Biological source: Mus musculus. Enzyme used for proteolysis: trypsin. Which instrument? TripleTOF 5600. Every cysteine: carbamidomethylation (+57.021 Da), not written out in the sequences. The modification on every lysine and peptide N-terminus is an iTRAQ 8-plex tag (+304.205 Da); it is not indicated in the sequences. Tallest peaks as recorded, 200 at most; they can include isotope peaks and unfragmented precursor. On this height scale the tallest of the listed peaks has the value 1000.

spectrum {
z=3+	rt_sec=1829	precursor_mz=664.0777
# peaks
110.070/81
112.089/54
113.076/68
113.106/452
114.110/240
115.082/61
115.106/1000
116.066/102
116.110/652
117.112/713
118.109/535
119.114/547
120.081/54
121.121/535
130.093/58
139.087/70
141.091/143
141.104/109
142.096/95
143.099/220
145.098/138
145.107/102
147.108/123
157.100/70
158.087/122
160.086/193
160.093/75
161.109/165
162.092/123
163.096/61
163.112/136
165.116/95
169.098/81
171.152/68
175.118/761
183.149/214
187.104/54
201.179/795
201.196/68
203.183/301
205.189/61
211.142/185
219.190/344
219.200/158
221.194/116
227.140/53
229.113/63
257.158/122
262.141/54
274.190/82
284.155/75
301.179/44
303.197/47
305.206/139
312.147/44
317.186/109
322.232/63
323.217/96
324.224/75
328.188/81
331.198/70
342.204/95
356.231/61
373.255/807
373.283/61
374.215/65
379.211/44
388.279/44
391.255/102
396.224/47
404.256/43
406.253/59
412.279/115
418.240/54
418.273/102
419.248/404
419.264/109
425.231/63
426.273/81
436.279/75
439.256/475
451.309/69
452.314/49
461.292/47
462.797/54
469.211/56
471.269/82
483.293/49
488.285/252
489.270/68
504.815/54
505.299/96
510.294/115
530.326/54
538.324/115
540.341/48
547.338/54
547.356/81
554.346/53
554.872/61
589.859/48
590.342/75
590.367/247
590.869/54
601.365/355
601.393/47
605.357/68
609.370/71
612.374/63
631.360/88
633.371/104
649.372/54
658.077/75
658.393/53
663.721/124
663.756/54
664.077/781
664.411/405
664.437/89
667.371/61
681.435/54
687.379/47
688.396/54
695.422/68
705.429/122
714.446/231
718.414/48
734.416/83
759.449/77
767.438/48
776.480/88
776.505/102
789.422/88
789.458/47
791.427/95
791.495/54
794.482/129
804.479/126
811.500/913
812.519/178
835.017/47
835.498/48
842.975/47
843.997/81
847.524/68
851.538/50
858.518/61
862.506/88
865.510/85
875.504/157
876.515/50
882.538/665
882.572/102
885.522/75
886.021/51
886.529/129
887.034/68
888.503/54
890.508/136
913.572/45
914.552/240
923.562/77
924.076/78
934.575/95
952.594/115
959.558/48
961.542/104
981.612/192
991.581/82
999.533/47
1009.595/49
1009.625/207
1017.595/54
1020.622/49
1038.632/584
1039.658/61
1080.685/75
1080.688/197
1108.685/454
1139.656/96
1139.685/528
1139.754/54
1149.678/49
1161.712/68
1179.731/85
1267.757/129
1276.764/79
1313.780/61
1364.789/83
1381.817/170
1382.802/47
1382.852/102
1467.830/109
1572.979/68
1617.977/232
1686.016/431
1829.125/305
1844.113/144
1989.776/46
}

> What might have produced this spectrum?
#1 NKTGVAPIIDVVR	0.99

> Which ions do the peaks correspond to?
{"175.12": "y1 +R", "274.19": "y2 +V", "373.26": "y3 +V", "488.29": "y4 +D", "601.37": "y5 +I", "714.45": "y6 +I", "811.50": "y7 +P", "406.25": "y7^2+", "882.54": "y8 +A", "981.61": "y9 +V", "1038.63": "y10 +G", "1139.69": "y11 +T", "419.25": "b1 +N", "851.54": "b2 +K", "426.27": "b2^2+", "952.59": "b3 +T", "1009.63": "b4 +G", "1108.69": "b5 +V", "1179.73": "b6 +A", "590.37": "b6^2+", "1276.76": "b7 +P", "695.42": "b8^2+ +I", "1617.98": "b10 +ID", "257.16": "y2-NH3", "356.23": "y3-NH3", "794.48": "y7-NH3", "865.51": "y8-NH3", "1020.62": "y10-H2O", "934.58": "b3-H2O", "1161.71": "b6-H2O", "391.26": "a1", "1080.69": "a5", "658.08": "prec-H2O^3+", "658.39": "prec-NH3^3+", "664.08": "prec^3+", "141.10": "internal AP-CO", "169.10": "internal AP", "183.15": "internal PI-CO", "211.14": "internal PI", "328.19": "internal IDV", "342.20": "internal IID", "439.26": "internal PIID", "538.32": "internal PIIDV", "113.11": "tag reporter", "114.11": "tag reporter", "115.11": "tag reporter", "116.11": "tag reporter", "117.11": "tag reporter", "118.11": "tag reporter", "119.11": "tag reporter", "121.12": "tag reporter", "590.87": "b6^2+ isotope", "664.41": "prec^3+ isotope"}

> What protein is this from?
Large ribosomal subunit protein uL15 (Rpl27a, P14115), residues 93 to 105.